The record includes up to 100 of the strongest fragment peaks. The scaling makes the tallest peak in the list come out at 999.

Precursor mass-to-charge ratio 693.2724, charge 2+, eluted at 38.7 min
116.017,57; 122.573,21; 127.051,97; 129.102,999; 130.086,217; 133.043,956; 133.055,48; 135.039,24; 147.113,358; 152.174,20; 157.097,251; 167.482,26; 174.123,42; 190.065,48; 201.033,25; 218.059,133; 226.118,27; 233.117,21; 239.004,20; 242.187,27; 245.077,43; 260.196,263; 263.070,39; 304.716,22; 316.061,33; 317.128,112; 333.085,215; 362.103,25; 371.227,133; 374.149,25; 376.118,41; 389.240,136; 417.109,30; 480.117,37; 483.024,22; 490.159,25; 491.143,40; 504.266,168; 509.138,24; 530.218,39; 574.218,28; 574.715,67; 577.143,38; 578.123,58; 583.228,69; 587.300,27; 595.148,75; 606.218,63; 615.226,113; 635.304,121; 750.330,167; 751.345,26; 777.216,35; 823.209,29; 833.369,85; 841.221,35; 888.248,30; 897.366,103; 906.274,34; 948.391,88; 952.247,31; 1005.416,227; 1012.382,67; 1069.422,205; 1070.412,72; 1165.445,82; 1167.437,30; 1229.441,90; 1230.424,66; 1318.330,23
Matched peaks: 147.113 (y1), 260.196 (y2), 389.240 (y3), 504.266 (y4), 635.304 (y5), 750.330 (y6), 897.366 (y7), 1012.382 (y8), 1069.422 (y9), 1229.441 (y10), 615.226 (y10 2+), 157.097 (b2), 317.128 (b3), 374.149 (b4), 130.086 (y1-NH3), 242.187 (y2-H2O), 371.227 (y3-H2O), 833.369 (y7-CH4SO), 948.391 (y8-CH4SO), 1005.416 (y9-CH4SO), 1165.445 (y10-CH4SO), 583.228 (y10-CH4SO 2+), 606.218 (y10-H2O 2+), 129.102 (a2), 190.065 (int. C(+57.02)G-CO), 218.059 (int. C(+57.02)G), 245.077 (int. DE), 263.070 (int. DM(+15.99)), 333.085 (int. C(+57.02)GD), 362.103 (int. DMD), 376.118 (int. MDE), 491.143 (int. DMDE), 509.138 (int. DM(+15.99)DM), 133.043 (imm. C(cam))
Best candidate: GVC(+57.02)GDM(+15.99)DMDEIK
Confidence: 0.99
Modifications: carbamidomethylation on C3 and oxidation on M6; Formula: C53H88N14O23S3; Theoretical neutral mass: 1384.5309 Da; Precursor error: -0.5 ppm; Intensity explained: 81%; Backbone bonds with an ion: 10 of 11; Order taken from the database: G1-V2

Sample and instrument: Proteins were digested with trypsin. Mass spectrometer Q Exactive HF, fragmentation HCD.